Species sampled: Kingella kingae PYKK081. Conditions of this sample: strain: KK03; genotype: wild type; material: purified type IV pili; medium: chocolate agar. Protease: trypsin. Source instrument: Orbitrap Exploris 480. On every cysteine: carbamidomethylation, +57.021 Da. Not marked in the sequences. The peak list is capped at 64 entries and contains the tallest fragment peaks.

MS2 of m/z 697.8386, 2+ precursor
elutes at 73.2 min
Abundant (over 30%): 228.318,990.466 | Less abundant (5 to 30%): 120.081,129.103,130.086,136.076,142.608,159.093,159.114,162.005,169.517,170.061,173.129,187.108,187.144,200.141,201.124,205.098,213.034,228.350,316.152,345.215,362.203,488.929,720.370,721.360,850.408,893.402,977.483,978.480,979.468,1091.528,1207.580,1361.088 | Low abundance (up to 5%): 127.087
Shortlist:
- FGVTPGDFGDQVR [0.90]
Modified residues: none | Precursor mass error: +0.0 ppm | Bond coverage: 5 of 12 | From protein: D-methionine-binding lipoprotein metQ (metQ, A0AAX2J3B4)
Peak labels:
  120.081 F immonium
  205.098 b2
  721.360 y6
  893.402 y8
  990.466 y9
  1091.528 y10